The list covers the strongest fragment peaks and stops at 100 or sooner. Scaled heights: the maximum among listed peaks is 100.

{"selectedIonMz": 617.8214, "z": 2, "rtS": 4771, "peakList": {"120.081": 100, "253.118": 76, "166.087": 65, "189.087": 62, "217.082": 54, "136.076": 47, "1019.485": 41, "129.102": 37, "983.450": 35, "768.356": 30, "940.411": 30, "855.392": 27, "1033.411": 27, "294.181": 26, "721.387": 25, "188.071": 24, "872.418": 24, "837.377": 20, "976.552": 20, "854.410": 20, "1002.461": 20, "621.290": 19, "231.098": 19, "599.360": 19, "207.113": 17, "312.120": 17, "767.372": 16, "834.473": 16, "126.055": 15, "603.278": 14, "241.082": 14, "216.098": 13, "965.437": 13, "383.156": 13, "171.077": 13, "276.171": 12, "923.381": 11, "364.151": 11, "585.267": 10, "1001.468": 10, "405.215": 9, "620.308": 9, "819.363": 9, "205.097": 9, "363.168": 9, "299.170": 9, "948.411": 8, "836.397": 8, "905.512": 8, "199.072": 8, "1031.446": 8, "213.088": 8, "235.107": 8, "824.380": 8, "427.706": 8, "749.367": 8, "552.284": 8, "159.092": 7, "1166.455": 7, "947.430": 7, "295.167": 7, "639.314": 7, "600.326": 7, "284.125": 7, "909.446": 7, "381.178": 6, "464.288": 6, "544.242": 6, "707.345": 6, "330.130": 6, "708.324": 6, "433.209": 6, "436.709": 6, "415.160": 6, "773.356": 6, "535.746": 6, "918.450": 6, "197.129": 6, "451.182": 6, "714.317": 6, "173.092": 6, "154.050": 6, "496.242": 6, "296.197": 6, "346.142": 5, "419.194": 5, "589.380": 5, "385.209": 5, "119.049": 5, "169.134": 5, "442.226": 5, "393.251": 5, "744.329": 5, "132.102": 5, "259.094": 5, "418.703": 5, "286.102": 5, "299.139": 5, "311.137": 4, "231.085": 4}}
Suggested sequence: EEAALEQAVKF
Reliability: 99%
Formula: C55H87N13O19; Calculated monoisotopic mass: 1233.6241 Da; Mass error: +3.3 ppm; Intensity explained: 26%; Backbone bonds with an ion: 8 of 10; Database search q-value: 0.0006; Species: Homo sapiens; Observed mass: 1233.628 Da
Fragment ions:
immonium F: 120.081
y1: 166.087
y2: 294.181
y6: 721.387
y9: 976.552
a2: 231.098
b3-18: 312.120
y7: 834.473
b2-18: 241.082
b4-18: 383.156
y2-18: 276.171
internal QAV: 299.170
y8: 905.512
b8-18: 824.380
y4: 464.288
b3: 330.130
b5-18: 496.242
internal EAAL: 385.209
y3: 393.251
b2: 259.094
Probable co-eluting peptide: SEFKEFSQSF (2+), giving b2 217.082, y2 253.118, b3 364.151, y3 381.178, b5 621.290, b6 768.356, b7 855.392, y7 872.418, b8 983.450, y8 1019.485

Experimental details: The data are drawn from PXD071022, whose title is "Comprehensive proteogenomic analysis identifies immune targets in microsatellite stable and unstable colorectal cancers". Material from Homo sapiens was analysed. Experimental condition: material: primary tumor tissue (sigmoid colon); clinical group: colon adenocarcinoma; extract: HLA class I peptides (W6/32 immunoprecipitation). No enzymatic digestion preceded the measurement of these peptides. Instrument | Orbitrap Ascend.